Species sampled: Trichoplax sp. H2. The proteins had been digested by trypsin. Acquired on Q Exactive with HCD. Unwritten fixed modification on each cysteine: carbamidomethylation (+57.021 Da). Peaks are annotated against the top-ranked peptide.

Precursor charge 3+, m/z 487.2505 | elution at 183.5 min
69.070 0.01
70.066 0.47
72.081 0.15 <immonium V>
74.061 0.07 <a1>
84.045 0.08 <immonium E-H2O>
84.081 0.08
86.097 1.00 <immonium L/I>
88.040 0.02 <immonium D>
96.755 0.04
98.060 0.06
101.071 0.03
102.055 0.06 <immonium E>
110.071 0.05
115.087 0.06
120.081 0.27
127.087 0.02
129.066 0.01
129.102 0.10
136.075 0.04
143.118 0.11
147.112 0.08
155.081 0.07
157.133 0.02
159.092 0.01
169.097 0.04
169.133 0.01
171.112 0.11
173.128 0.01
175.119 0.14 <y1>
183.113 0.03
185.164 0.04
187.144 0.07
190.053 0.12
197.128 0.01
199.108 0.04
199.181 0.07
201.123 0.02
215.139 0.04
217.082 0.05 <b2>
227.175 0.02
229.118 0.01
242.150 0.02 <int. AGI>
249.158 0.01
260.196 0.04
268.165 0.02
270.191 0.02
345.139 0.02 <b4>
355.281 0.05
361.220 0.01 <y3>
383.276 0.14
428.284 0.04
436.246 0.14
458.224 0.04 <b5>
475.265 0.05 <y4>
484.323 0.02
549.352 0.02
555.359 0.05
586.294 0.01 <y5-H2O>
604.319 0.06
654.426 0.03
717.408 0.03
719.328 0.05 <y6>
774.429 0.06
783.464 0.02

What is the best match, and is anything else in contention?
* TDAGIIGLDENSVR 0.99